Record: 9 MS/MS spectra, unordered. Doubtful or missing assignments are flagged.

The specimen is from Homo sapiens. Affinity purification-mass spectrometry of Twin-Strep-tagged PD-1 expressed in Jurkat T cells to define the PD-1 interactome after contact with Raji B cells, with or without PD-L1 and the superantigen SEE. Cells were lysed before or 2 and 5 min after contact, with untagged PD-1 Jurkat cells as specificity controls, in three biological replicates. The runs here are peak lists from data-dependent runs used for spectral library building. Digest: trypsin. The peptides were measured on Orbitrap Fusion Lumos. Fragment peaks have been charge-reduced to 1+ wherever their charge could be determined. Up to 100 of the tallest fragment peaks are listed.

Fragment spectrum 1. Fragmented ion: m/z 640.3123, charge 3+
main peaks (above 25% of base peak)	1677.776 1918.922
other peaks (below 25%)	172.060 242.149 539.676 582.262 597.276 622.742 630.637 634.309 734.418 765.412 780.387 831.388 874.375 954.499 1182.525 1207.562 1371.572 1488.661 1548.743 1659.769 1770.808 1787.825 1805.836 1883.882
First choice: IQEGVESLAGYADIFLR + a calcium ion in place of two protons (+37.947 Da) (site open)
Chance of being right: 0.40
Close rivals: none found
Fragment assignments: 242.15 [b2]; 634.31 [p-H2O+++]; 734.42 [y6]; 954.50 [y8]; 1371.57 [b13]; 1548.74 [y14]; 1659.77 [y15-H2O]; 1677.78 [y15]; 1787.83 [y16-H2O]; 1805.84 [y16]; 1918.92 [p]

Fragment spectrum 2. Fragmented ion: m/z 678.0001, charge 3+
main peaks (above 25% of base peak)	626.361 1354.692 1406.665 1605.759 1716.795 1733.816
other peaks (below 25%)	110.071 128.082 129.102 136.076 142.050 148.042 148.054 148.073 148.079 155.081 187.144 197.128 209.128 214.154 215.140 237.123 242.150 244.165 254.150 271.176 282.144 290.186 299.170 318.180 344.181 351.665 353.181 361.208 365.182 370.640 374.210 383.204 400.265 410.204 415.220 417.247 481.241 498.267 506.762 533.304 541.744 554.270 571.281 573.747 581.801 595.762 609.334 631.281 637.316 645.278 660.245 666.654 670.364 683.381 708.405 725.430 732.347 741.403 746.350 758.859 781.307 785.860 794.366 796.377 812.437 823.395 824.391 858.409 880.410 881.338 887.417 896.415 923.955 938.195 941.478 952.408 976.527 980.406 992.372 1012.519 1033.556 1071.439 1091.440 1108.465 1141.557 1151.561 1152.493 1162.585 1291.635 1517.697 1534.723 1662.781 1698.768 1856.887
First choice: unknown

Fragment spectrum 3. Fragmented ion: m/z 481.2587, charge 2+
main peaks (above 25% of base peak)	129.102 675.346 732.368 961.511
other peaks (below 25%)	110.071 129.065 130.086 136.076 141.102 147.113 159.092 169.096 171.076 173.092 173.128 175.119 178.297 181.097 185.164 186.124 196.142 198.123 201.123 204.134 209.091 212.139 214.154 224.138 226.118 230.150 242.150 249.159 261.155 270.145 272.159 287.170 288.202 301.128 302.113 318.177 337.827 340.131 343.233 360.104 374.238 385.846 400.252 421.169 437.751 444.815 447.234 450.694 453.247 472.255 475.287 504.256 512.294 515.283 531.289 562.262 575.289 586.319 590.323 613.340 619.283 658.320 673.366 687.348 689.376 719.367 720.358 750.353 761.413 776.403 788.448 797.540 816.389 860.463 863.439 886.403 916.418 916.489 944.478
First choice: TK[Carbamidomethyl]IDWNK
Chance of being right: 0.55
Close rivals: TKID[Carbamidomethyl]WNK, probability 0.15; [Carbamidomethyl]-TKIDWNK, probability 0.05
Fragment assignments (top candidate): 129.10 [y1-H2O]; 130.09 [y1-NH3]; 147.11 [y1]; 159.09 [immonium W]; 261.16 [y2]; 270.15 [b2-NH3]; 287.17 [b2]; 400.25 [b3]; 447.23 [y3]; 472.26 [p-H2O++]; 515.28 [b4]; 562.26 [y4]; 658.32 [y5-NH3]; 675.35 [y5]; 860.46 [y6]; 961.51 [p]

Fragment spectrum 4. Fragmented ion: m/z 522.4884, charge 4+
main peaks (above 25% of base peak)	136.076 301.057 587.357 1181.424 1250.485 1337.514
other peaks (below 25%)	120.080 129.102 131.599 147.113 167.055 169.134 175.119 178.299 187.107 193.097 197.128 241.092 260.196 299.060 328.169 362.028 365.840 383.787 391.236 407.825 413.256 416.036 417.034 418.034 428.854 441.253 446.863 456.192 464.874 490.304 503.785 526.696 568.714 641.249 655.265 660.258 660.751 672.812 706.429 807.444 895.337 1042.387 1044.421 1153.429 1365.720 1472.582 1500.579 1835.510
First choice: DVDDGLQAAEEVGYPVMIK and a calcium ion in place of two protons (+37.947 Da), position not fixed by the fragments
Chance of being right: 0.90
Close rivals: none found
Fragment assignments: 129.10 [y1-H2O]; 136.08 [immonium Y]; 147.11 [y1]; 169.13 [PV-CO internal]; 187.11 [a2]; 197.13 [PV internal]; 260.20 [y2]; 328.17 [PVM internal]; 391.24 [y3]; 441.25 [PVMI internal]; 490.30 [y4]; 587.36 [y5]; 672.81 [y12++]; 807.44 [y7]; 1153.43 [a11]; 1181.42 [b11]; 1337.51 [b13]; 1472.58 [a14]; 1500.58 [b14]

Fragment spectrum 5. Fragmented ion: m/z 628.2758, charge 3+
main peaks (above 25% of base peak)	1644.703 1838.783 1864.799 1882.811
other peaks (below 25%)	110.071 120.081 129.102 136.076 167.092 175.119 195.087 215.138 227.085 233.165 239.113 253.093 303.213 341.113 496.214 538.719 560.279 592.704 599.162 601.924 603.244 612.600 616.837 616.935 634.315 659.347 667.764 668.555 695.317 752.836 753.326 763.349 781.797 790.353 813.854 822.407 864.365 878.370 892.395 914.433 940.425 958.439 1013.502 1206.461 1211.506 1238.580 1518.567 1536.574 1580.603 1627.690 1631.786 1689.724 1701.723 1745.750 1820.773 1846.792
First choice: HTPLVEFEEEESDKR plus a calcium ion in place of two protons (+37.947 Da), site not determined
Chance of being right: 0.90
Close rivals: none found
Fragment assignments: 110.07 [immonium H]; 120.08 [immonium F]; 175.12 [y1]; 239.11 [b2]; 303.21 [y2]; 496.21 [b8++]; 634.32 [y5]; 659.35 [b6-H2O]; 763.35 [y6]; 781.80 [b13-H2O++]; 813.85 [y13-H2O++]; 892.40 [y7]; 1206.46 [y9]; 1580.60 [b13]; 1627.69 [y13-NH3]; 1644.70 [y13]; 1745.75 [y14]; 1882.81 [p]

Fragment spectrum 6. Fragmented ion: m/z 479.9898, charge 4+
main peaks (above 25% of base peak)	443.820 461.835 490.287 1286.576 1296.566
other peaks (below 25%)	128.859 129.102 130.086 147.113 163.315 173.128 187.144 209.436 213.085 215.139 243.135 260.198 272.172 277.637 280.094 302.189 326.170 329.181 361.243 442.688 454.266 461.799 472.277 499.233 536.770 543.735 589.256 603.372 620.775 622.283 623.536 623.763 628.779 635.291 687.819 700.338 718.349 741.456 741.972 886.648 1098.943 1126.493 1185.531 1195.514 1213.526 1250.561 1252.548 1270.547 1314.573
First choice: TVQLTSSELESTLETLK and a calcium ion in place of two protons (+37.947 Da), position not fixed by the fragments
Chance of being right: 0.90
Close rivals: none found
Fragment assignments: 129.10 [y1-H2O]; 130.09 [y1-NH3]; 147.11 [y1]; 173.13 [a2]; 187.14 [LT-CO internal]; 215.14 [LT internal]; 243.14 [LE internal]; 260.20 [y2]; 302.19 [y5++]; 329.18 [b3]; 361.24 [y3]; 472.28 [y4-H2O]; 490.29 [y4]; 603.37 [y5]; 687.82 [y12++]; 1126.49 [b10]; 1185.53 [a11]; 1195.51 [b11-H2O]; 1213.53 [b11]; 1286.58 [a12]; 1296.57 [b12-H2O]; 1314.57 [b12]

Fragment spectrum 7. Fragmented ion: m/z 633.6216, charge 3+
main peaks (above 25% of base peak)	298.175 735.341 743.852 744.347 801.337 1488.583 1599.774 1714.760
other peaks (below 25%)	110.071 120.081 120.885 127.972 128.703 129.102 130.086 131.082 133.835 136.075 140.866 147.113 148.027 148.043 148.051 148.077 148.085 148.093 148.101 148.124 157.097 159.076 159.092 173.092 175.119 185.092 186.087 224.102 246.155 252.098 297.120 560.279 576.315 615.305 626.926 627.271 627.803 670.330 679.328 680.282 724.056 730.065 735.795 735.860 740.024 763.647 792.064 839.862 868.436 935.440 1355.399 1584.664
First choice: no peptide assigned

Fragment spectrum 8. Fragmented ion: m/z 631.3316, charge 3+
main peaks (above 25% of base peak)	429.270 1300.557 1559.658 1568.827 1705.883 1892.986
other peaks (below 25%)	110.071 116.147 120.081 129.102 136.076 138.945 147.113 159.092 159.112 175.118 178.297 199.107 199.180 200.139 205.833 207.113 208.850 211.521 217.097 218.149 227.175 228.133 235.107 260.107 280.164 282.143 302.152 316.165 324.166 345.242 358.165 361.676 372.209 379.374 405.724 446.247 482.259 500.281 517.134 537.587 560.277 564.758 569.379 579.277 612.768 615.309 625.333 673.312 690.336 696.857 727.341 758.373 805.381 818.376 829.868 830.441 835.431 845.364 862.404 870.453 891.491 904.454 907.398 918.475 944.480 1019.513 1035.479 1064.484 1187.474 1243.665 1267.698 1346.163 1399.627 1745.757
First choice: SVHS[Formyl]SVPLLNSKDPIDR
Chance of being right: 0.45
Close rivals: SVHSS[Formyl]VPLLNSKDPIDR, probability 0.45
Fragment assignments (top candidate): 110.07 [immonium H]; 159.11 [a2]; 175.12 [y1]; 324.17 [b3]; 361.68 [b7++]; 372.21 [y6++]; 500.28 [y4]; 615.31 [y5]; 625.33 [p-H2O+++]; 696.86 [b13++]; 830.44 [y7]; 835.43 [b8]; 944.48 [y8]; 1267.70 [y11]; 1568.83 [y14]; 1705.88 [y15]

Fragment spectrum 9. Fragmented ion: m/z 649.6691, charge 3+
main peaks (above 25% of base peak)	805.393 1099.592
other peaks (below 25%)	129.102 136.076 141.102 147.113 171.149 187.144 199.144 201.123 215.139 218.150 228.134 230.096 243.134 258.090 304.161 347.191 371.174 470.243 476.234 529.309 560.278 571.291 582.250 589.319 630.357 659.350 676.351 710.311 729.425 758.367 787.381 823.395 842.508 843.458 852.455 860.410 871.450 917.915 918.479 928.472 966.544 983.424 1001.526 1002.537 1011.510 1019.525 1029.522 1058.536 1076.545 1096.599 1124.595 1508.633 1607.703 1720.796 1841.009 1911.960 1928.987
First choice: [Carbamidomethyl]-KKVDDDLGTIESLEEAK
Chance of being right: 0.40
Close rivals: KK[Carbamidomethyl]VDDDLGTIESLEEAK, probability 0.15; KKVDDD[Carbamidomethyl]LGTIESLEEAK, probability 0.05; K[Carbamidomethyl]KVDDDLGTIESLEEAK, probability 0.05
Fragment assignments (top candidate): 129.10 [y1-H2O]; 147.11 [y1]; 187.14 [TI-CO internal]; 201.12 [y2-NH3]; 215.14 [TI internal]; 218.15 [y2]; 243.13 [IE internal]; 347.19 [y3]; 371.17 [b6-NH3++]; 476.23 [y4]; 589.32 [y5]; 676.35 [y6]; 758.37 [b6]; 787.38 [y7-H2O]; 805.39 [y7]; 843.46 [a7]; 871.45 [b7]; 918.48 [y8]; 928.47 [b8]; 1001.53 [a9]; 1011.51 [b9-H2O]; 1019.53 [y9]; 1029.52 [b9]; 1058.54 [y10-H2O]; 1076.55 [y10]; 1124.60 [b10-H2O]